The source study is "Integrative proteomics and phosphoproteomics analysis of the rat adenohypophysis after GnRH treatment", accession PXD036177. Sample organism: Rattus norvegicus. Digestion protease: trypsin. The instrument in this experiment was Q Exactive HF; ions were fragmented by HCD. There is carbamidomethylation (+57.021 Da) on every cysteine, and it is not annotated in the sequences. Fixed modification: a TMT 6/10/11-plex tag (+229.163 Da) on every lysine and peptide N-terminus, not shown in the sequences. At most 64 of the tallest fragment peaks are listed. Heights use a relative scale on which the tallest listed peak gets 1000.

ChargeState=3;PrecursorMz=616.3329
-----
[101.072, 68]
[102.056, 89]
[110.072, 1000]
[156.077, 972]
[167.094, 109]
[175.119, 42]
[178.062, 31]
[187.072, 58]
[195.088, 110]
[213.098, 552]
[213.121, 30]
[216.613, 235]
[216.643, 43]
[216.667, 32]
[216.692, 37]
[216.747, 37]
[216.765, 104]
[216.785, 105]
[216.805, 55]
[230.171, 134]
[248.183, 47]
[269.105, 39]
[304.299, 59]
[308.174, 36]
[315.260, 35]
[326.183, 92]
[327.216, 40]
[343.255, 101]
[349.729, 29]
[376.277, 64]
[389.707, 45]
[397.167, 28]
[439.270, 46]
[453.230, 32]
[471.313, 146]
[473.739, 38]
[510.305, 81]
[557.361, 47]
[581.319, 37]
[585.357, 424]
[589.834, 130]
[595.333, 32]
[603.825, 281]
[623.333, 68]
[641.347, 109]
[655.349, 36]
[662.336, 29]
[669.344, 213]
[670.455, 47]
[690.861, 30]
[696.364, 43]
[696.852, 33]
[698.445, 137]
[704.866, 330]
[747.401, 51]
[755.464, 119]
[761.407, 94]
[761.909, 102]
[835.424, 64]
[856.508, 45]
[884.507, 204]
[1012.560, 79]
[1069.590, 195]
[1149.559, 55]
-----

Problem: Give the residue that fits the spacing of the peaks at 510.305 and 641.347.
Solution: Difference 131.042, in line with methionine (M) (residue mass 131.040).

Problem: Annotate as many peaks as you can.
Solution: 156.077 = y1, 213.098 = y2, 326.183 = y3, 439.270 = y4, 510.305 = y5, 641.347 = y6, 389.707 = y7^2, 835.424 = y8, 1149.559 = y11, 343.255 = b1, 471.313 = b2, 585.357 = b3, 698.445 = b4, 755.464 = b5, 884.507 = b6, 1012.560 = b7, 1069.590 = b8, 603.825 = b9^2, 669.344 = b10^2, 704.866 = b11^2, 761.407 = b12^2, 195.088 = y2-H2O, 308.174 = y3-H2O, 473.739 = y9-NH3^2, 315.260 = a1, 557.361 = a3, 856.508 = a6, 187.072 = GE internal, 269.105 = HM internal, 397.167 = GHMA internal, 453.230 = HMAL internal, 101.072 = immonium Q, 102.056 = immonium E, 110.072 = immonium H, 230.171 = tag ion, 761.909 = b12^2 M+1

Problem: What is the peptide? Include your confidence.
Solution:
* IQNIGEQGHMALLGH (confidence 99%)

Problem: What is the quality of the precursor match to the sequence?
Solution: The deviation from the calculated m/z of 616.3314 is +2.5 ppm.

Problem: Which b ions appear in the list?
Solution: b1, b2, b3, b4, b5, b6, b7, b8, b9, b10, b11 and b12.

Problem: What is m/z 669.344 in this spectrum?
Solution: m/z 669.344, ion b10^2, the first 10 residues (IQNIGEQGHM), charge 2+.

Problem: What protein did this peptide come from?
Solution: Pyridoxal-dependent decarboxylase domain-containing protein 1 (Pdxdc1, A0A1W2Q6L1), residues 82 to 96.